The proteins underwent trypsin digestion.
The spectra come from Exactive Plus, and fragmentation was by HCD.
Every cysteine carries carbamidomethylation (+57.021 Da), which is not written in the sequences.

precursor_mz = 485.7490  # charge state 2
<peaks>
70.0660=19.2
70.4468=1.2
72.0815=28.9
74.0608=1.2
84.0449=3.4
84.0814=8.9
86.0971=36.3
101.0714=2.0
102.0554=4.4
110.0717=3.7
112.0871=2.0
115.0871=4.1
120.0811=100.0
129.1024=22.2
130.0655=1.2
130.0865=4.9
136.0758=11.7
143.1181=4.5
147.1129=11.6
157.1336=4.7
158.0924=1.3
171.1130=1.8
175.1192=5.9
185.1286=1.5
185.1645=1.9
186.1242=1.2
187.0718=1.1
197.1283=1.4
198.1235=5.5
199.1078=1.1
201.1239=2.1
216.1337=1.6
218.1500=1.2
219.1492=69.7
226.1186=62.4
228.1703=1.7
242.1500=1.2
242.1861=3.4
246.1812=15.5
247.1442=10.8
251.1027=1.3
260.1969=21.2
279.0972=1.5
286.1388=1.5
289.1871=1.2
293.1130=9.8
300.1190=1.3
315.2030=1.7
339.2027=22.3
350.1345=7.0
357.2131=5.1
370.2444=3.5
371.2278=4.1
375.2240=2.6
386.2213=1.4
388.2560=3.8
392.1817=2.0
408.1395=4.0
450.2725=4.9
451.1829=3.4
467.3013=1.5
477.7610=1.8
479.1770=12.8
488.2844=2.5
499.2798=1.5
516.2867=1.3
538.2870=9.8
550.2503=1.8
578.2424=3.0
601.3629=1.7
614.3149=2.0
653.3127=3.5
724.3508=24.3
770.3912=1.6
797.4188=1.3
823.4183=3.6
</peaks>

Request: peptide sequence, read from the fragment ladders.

For the precursor at m/z 485.7490 in charge state 2+, the neutral mass is 969.483 Da.

y series read C-terminus first; origin at water plus a proton (19.018):
y1 147.1129: +128.0951 = K
y2 246.1812: +99.0683 = V
y3 375.2240: +129.0428 = E
y4 538.2870: +163.0630 = Y
y5 653.3127: +115.0257 = D
y6 724.3508: +71.0381 = A
y7 823.4183: +99.0675 = V
From: last y ion; to: whole peptide (MH+); difference: 147.07 = F

matched_peptide = FVADYEVK; calculated_mass = 969.481 Da.

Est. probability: 0.99
Annotation: 120.0811 immonium F | 219.1492 a2 | 72.0815 immonium V | 724.3508 y6 | 129.1024 y1-H2O | 246.1812 y2 | 479.1770 internal ADYE | 136.0758 immonium Y | 147.1129 y1 | 247.1442 b2 | 538.2870 y4 | 293.1130 internal YE | 84.0814 immonium K-NH3 | 350.1345 internal ADY | 357.2131 y3-H2O | 130.0865 y1-NH3 | 143.1181 internal VA-CO | 102.0554 immonium E | 408.1395 internal DYE | 823.4183 y7 | 653.3127 y5 | 84.0449 immonium E-H2O | 375.2240 y3 | 392.1817 internal YEV | 171.1130 internal VA | 228.1703 y2-H2O | 286.1388 internal VAD | 279.0972 internal DY | 251.1027 internal DY-CO | 187.0718 internal AD
Likely interfering peptide: SKVPSDIEIAQAAK [z=3] - 216.1337 b2 | 218.1500 y2 | 289.1871 y3 | 315.2030 b3 | 488.2844 y5 | 601.3629 y6 | 614.3149 b6